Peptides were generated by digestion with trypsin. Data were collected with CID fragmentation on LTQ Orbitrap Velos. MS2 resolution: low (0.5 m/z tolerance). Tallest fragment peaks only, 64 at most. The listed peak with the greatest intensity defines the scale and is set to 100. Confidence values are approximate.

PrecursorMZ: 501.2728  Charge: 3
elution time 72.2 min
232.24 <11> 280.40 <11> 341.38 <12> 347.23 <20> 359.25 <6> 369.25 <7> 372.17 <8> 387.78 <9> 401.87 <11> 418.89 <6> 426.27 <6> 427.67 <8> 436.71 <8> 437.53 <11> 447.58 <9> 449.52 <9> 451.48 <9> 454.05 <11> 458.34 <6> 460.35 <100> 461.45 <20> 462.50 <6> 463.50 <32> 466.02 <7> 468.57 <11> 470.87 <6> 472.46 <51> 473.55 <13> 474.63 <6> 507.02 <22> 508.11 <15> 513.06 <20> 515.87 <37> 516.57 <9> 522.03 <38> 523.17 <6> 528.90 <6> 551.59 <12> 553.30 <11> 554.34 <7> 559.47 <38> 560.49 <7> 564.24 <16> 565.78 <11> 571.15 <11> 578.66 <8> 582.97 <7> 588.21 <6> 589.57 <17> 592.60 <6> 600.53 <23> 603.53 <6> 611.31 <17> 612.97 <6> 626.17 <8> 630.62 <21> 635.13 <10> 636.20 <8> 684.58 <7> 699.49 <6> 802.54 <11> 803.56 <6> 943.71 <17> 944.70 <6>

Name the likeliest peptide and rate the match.
1) MKIVPDTSAVIDGR - 0.99

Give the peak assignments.
y2 +GR (232.24), y3 +D (347.23), y4 +I (460.35), y5 +V (559.47), y5++ (280.40), y6 +A (630.62), y7++ +S (359.25), y10++ +PDT (515.87), y11++ +V (565.78), b6 (684.58), b9 +TSA (943.71), b10++ +V (522.03), b11++ +I (578.66), y7-H2O (699.49), b9-H2O++ (463.50), b10-H2O++ (513.06), b4 or b9++ (472.46), y4 iso1 (461.45), y5 iso1 (560.49), b9 iso1 (944.70)

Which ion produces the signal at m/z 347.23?
m/z 347.23 = y3; the last 3 residues (DGR), charge 1+.

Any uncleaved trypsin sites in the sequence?
Cleavage did not occur after K2; the total is 1.